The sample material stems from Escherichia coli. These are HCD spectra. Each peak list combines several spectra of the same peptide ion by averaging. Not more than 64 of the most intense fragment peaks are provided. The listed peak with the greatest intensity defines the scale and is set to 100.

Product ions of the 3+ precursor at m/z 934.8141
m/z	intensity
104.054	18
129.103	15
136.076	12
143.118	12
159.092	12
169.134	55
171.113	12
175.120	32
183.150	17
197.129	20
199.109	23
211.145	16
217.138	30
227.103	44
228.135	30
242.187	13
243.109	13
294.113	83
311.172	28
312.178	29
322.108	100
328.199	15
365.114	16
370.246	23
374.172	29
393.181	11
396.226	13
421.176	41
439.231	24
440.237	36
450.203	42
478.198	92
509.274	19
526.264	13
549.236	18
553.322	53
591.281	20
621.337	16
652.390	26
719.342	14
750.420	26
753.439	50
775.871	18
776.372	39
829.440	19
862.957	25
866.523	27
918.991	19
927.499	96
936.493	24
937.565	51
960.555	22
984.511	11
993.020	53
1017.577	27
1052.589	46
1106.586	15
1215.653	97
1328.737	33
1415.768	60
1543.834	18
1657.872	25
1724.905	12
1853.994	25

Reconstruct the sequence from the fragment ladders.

Precursor m/z = 934.8141, charge = 3+, neutral mass = 2801.420 Da.

With water plus a proton (19.018) as the starting point, the y ladder from the C-terminus reads:
y1 175.120: +156.102 = R
y2 312.178: +137.058 = H
y3 440.237: +128.059 = Q
y4 553.322: +113.085 = L/I
y5 652.390: +99.068 = V
y6 753.439: +101.049 = T
y7 866.523: +113.084 = L/I
y8 937.565: +71.042 = A
y9 1052.589: +115.024 = D
y10 1215.653: +163.064 = Y
y11 1328.737: +113.084 = L/I
y12 1415.768: +87.031 = S
y13 1543.834: +128.066 = Q
y14 1657.872: +114.038 = N
y16 1853.994: +196.122 = perhaps P + V (order unknown)
Mass difference, last y ion to MH+: 948.43 = a stretch of undetermined residues

b ions read from the N-terminal end; the starting point is a proton (1.007):
b(n) 322.108: +321.101 = a stretch of undetermined residues
b(n) 421.176: +99.068 = V
b(n) 478.198: +57.022 = G
b(n) 591.281: +113.083 = L/I
b(n) 719.342: +128.061 = perhaps Q, or A + G (order unknown)

From b 719.342, y 1853.994 and the neutral mass: 230.10 = perhaps E + T, or M + V (order unknown)

So far the sequence reads [321.101 Da]VGL[128.061 Da][230.10 Da][196.122 Da]NQSLYDALTVLQHR, with masses in place of the unread parts. Any L could be I.

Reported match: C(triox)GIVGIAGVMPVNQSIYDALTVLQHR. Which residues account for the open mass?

The gap of 321.101 is C(triox)GI, calculated 321.099.
The gap of 128.061 is AG, calculated 128.059.
The gap of 230.10 is VM, calculated 230.109.
The gap of 196.122 is PV, calculated 196.121.
The whole peptide comes to 2801.420 Da, against 2801.420 measured.

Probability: 0.99
Fragment ions: Imm-M 104.05; Imm-Y 136.08; int(GI-CO) 143.12; int(PV-CO) 169.13; int(GI) 171.11; y1 175.12; int(PV) 197.13; int(AGV) 228.14; int(NQ) 243.11; a3 294.11; int(PVN) 311.17; y2 312.18; b3 322.11; a4 393.18; b4 421.18; int(PVNQ) 439.23; y3 440.24; a5 450.20; b5 478.20; int(PVNQS) 526.26; y4 553.32; b6 591.28; y5 652.39; b8 719.34; y6 753.44; y14^2 829.44; y7 866.52; y16-NH3^2 918.99; y16^2 927.50; y8 937.57; y17-NH3^2 984.51; y17^2 993.02; y9 1052.59; y20^2 1106.59; y10 1215.65; y11 1328.74; y12 1415.77; y13 1543.83; y14 1657.87; y16 1853.99